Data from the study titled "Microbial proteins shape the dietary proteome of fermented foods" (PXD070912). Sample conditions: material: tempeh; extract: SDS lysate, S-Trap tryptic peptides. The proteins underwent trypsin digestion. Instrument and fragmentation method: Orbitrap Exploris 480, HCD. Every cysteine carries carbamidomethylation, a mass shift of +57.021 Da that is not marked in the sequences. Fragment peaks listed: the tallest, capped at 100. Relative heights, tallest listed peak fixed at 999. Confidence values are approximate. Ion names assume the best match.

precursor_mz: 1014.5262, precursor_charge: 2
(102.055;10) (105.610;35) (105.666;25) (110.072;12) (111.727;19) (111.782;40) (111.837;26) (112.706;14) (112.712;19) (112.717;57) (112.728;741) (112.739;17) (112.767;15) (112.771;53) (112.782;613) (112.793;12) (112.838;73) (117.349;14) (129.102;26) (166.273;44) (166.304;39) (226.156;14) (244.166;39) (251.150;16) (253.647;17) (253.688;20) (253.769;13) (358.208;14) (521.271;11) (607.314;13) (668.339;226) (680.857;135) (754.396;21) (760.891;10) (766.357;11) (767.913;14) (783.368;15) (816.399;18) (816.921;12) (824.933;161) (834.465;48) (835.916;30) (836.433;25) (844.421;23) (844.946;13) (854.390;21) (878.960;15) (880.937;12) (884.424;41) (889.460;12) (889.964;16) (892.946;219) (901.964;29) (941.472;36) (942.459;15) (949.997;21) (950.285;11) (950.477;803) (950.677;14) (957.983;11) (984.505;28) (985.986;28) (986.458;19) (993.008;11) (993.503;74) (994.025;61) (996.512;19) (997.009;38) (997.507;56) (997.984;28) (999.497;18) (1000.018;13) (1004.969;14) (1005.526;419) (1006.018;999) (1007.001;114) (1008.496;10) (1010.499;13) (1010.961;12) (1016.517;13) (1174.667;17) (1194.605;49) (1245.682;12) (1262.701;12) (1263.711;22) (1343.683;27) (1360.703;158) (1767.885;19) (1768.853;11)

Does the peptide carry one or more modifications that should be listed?
No modification to report.

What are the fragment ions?
244.166 [y2+], 358.208 [y3+], 521.271 [y4+], 668.339 [y5+], 783.368 [y6+], 854.390 [y7+], 1010.499 [y8+], 1194.605 [y10+], 767.913 [y13++], 824.933 [y14++], 889.460 [y15++], 957.983 [y16++], 251.150 [b2+], 607.314 [b5+], 834.465 [b7+], 1174.667 [b10+], 1245.682 [b11+], 1360.703 [b12+], 680.857 [b12++], 754.396 [b13++], 835.916 [b14++], 892.946 [b15++], 941.472 [b16++], 129.102 [y1-H2O+], 226.156 [y2-H2O+], 880.937 [y15-NH3++], 1343.683 [b12-NH3+], 1767.885 [b15-NH3+], 884.424 [b15-NH3++], 1005.526 [precursor-H2O++], 1006.018 [precursor-NH3++], 102.055 [Imm-E], 110.072 [Imm-H], 889.964 [y15++ 13C]

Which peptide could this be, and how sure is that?
LHENIARPSRADFYNPK (almost certain)